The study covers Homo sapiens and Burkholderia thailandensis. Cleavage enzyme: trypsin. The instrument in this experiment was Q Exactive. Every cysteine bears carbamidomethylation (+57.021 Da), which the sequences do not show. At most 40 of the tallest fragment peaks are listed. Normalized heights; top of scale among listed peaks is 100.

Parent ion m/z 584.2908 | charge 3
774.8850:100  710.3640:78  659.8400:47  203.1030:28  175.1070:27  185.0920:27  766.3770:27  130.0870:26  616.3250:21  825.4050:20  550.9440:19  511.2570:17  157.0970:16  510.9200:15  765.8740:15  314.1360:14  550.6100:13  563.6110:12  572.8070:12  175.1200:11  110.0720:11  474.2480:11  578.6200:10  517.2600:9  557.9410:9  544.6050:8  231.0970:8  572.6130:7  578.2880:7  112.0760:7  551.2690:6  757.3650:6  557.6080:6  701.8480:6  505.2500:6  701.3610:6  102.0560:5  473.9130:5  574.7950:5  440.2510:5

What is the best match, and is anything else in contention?
TTETSSHQSGHGPLRR [99%]

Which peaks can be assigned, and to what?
{"102.0560": "E immonium", "110.0720": "H immonium", "175.1070": "a2", "175.1200": "y1", "185.0920": "b2-H2O", "203.1030": "b2", "231.0970": "internal-TE", "314.1360": "b3-H2O", "440.2510": "y8++", "473.9130": "y13+++", "550.6100": "y15+++", "550.9440": "y15+++ M+1", "572.8070": "y10++", "578.2880": "precursor-H2O+++", "578.6200": "precursor-NH3+++", "616.3250": "y11++", "659.8400": "y12++", "701.3610": "y13-H2O++", "701.8480": "y13-NH3++", "710.3640": "y13++", "765.8740": "y14-H2O++", "766.3770": "y14-NH3++", "774.8850": "y14++", "825.4050": "y15++"}